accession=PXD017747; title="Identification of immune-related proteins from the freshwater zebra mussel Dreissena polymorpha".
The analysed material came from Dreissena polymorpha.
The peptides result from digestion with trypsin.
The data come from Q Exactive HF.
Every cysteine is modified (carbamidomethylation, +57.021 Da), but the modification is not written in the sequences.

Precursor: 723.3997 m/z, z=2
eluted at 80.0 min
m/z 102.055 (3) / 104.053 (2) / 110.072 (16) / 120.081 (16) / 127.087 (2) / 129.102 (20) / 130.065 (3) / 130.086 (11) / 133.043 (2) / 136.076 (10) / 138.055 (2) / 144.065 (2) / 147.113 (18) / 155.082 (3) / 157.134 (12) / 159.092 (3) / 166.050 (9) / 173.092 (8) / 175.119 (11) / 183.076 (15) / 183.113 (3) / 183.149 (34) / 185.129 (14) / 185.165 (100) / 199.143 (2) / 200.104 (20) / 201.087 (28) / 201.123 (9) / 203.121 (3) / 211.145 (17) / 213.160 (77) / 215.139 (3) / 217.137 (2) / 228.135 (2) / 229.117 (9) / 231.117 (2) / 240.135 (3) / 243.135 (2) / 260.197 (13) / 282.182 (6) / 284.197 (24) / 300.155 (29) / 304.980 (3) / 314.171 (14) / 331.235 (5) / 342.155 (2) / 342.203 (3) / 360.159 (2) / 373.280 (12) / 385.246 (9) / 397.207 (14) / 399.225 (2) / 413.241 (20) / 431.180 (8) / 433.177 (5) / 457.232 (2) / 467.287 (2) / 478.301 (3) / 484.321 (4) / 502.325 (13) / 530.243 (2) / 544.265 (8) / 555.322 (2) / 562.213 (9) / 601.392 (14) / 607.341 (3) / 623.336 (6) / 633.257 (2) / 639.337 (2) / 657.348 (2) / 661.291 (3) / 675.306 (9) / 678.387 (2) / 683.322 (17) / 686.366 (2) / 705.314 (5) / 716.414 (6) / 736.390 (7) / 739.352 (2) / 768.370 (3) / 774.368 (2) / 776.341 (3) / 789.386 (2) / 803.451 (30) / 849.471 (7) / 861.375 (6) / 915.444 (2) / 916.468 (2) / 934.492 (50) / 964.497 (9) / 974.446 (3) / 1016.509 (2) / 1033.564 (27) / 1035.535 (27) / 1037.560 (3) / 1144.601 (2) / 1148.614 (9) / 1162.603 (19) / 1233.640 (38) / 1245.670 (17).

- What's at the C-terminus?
  Lysine, written K.

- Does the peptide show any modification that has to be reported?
  No reportable modification.

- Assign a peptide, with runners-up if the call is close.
  VLAEVMSDVELLK
Conf.: 0.99
Lower-ranked matches: none

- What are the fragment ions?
  185.165 (a2) | 213.160 (b2) | 934.492 (y8) | 1233.640 (y11) | 803.451 (y7) | 300.155 (int AEV) | 201.087 (int AE) | 1033.564 (y9) | 284.197 (b3) | 129.102 (y1-H2O) | 413.241 (b4) | 1162.603 (y10) | 147.113 (y1) | 183.076 (int AE-H2O) | 601.392 (y5) | 314.171 (int LAE) | 185.129 (int LA) | 260.197 (y2) | 502.325 (y4) | 373.280 (y3) | 157.134 (int LA-CO) | 130.086 (y1-NH3) | 229.117 (int EV) | 385.246 (a4) | 201.123 (int EV-CO) | 431.180 (int SDVE) | 173.092 (int AE-CO) | 716.414 (y6) | 433.177 (int VMSD) | 102.055 (imm. E) | 342.203 (int VEL) | 215.139 (int EL-CO) | 203.121 (int VM-CO) | 360.159 (int EVM) | 243.135 (int EL) | 104.053 (imm. M) | 1144.601 (y10-H2O) | 231.117 (int VM) | 457.232 (int DVEL)

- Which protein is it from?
  FAS1 domain-containing protein (DPMN_084567, A0A9D3YET0), residues 547 to 559 (other genes whose proteins hold it: 1).